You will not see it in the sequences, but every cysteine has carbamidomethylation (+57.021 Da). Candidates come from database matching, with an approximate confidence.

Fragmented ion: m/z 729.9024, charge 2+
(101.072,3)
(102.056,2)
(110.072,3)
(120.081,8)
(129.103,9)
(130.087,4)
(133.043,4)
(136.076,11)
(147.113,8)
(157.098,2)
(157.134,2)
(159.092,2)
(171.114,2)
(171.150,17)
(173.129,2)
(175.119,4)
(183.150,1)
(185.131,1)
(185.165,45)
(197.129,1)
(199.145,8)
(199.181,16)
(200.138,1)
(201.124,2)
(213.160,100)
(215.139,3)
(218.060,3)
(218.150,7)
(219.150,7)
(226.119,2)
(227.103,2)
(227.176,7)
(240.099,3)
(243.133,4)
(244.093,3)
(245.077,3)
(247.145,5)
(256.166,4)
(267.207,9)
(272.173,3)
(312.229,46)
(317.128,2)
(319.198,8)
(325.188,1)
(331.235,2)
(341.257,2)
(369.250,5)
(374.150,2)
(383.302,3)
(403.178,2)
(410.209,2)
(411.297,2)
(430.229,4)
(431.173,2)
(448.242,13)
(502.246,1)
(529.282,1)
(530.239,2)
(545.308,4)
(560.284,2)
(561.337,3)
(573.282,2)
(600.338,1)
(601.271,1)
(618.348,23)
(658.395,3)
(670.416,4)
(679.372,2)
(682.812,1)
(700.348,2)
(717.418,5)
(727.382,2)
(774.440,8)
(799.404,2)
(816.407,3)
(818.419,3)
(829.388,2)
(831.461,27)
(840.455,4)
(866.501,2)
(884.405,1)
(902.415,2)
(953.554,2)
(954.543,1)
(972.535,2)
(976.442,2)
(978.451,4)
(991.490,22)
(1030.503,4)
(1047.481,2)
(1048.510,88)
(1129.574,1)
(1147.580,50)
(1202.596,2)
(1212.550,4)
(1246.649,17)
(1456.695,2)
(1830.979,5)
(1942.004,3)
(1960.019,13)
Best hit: VLVVGCGGVGIETAK - confident
Modified residues: only the fixed ones
Theoretical neutral mass: 1457.7912 Da
Precursor mass error: -0.7 ppm
Explained intensity: 73%
Backbone bonds with an ion: 12 of 14
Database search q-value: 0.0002
Stretches of unproven order: V1-L2, G10-I11
Ion assignments: imm E = 102.06 | y1-H2O = 129.10 | y1-NH3 = 130.09 | imm C(cam) = 133.04 | y1 = 147.11 | VG internal = 157.10 | GI internal = 171.11 | VV-CO internal = 171.15 | a2 = 185.17 | VV internal = 199.15 | y2-H2O = 200.14 | y2-NH3 = 201.12 | b2 = 213.16 | IE-CO internal = 215.14 | GC internal = 218.06 | y2 = 218.15 | IE internal = 243.13 | VVG internal = 256.17 | b3 = 312.23 | VGC internal = 317.13 | y3 = 319.20 | LVVG internal = 369.25 | VGCG internal = 374.15 | a4 = 383.30 | b4 = 411.30 | y4-H2O = 430.23 | y4 = 448.24 | y6-H2O = 600.34 | y6 = 618.35 | y7 = 717.42 | y8 = 774.44 | y9 = 831.46 | y10 = 991.49 | y11-H2O = 1030.50 | y11 = 1048.51 | y12-H2O = 1129.57 | y12 = 1147.58 | y13 = 1246.65

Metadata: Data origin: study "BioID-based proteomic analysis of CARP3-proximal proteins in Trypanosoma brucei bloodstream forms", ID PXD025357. Biological source: Trypanosoma brucei. Recorded for this sample: material: cells; time: bloodstream form. Cleavage enzyme: trypsin. The measurements were made on Q Exactive. Where isotope peaks gave a fragment's charge, it was converted to its singly charged m/z.